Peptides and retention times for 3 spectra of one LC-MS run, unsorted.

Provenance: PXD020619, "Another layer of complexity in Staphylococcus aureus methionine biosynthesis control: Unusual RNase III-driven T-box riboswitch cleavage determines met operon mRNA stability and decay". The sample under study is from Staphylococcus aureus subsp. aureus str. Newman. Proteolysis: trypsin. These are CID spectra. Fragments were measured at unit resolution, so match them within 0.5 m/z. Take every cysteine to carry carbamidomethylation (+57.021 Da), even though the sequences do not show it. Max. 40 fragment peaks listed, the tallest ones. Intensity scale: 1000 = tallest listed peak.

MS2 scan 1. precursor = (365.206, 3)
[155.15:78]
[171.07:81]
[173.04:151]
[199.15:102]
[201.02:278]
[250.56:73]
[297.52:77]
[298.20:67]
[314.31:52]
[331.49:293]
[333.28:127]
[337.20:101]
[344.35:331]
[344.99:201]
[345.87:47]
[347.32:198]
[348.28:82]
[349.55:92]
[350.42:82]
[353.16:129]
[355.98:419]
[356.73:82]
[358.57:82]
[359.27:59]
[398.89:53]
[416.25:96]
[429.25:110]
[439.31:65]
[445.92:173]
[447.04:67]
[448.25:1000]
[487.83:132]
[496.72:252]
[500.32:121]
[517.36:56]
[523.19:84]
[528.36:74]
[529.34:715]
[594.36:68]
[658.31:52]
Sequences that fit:
- R(+10)IGEGAAMLR(+10) (prob. 99%)
Identified fragments:
b4-18 448.25
b7^2 333.28
y4 500.32
y3 429.25
b3 337.20
b5 523.19
y4^2 250.56
b6 594.36
y2 298.20
precursor-18^3 359.27
RT: 39.0 min

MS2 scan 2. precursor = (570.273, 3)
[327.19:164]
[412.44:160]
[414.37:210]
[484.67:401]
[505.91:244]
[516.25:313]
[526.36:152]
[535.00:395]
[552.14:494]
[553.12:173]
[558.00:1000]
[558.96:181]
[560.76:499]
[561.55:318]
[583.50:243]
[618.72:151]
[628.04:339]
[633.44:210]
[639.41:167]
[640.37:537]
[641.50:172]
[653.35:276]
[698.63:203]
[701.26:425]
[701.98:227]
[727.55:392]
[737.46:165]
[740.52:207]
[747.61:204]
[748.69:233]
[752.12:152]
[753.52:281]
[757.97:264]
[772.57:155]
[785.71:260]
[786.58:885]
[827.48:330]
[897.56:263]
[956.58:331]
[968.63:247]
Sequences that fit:
- HGLFGAGIESSHAMER(+10) (prob. 99%)
Identified fragments:
y15^2 786.58
b7 640.37
y13^2 701.26
y12^2 628.04
y8 956.58
y7 827.48
y4 516.25
b8 753.52
y5 653.35
y14^2 757.97
y14^3 505.91
b6 583.50
y7^2 414.37
y6 740.52
b14^2 698.63
b7+i 641.50
RT: 55.9 min

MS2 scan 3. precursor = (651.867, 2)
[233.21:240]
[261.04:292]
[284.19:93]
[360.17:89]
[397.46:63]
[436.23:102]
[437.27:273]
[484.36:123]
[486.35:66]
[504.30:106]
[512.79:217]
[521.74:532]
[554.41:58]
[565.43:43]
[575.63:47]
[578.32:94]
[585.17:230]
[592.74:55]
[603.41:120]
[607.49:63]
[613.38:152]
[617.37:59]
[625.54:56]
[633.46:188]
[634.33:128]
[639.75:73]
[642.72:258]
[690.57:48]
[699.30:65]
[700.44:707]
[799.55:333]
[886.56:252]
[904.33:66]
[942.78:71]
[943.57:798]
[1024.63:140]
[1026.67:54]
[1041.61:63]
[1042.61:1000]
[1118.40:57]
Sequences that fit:
- FIVGSVSESIVR(+10) (prob. 99%)
Identified fragments:
y10 1042.61
y9 943.57
y6 700.44
y10^2 521.74
y7 799.55
precursor-18^2 642.72
y8 886.56
a2 233.21
y10-18^2 512.79
y5 613.38
y10-18 1024.63
y4 484.36
b6 603.41
b5 504.30
y11^2 578.32
y2 284.19
b3 360.17
b5-18 486.35
y3 397.46
b7 690.57
RT: 85.4 min